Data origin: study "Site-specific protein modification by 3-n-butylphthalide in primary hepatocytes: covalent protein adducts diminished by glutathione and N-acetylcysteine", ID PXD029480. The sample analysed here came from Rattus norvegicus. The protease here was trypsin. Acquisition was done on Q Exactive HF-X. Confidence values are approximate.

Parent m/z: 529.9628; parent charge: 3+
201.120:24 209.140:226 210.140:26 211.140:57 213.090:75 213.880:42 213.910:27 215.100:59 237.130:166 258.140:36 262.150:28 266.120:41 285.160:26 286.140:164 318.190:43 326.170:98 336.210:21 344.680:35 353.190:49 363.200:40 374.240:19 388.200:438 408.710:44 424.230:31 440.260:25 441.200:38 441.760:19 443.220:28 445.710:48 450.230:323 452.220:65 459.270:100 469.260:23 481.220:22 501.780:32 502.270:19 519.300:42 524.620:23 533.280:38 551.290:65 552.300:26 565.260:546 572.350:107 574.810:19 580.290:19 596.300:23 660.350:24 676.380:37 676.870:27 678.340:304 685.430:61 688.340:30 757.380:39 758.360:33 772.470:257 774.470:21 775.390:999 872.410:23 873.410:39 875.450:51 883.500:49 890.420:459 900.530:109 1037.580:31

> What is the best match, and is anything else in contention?
HVVSQHQSLLGNIR
Confidence: high, 99%

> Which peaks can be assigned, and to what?
ion	m/z
a2	209.140
b2	237.130
b3-H2O	318.190
b6++	344.680
b7++	408.710
y8-H2O++	441.760
b8-H2O++	443.220
b8++	452.220
y4	459.270
y9++	519.300
b5-H2O	533.280
b5	551.290
y5	572.350
y10-NH3++	574.810
y12++	676.380
y6	685.430
b6	688.340
y7	772.470
y8-NH3	883.500
y8	900.530
y9	1037.580

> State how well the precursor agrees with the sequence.
A theoretical m/z of 529.9620 puts the error at +1.5 ppm.

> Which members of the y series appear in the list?
y4, y5, y6, y7, y8, y9 and y12.

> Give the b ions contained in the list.
b2, b5, b6, b7 and b8.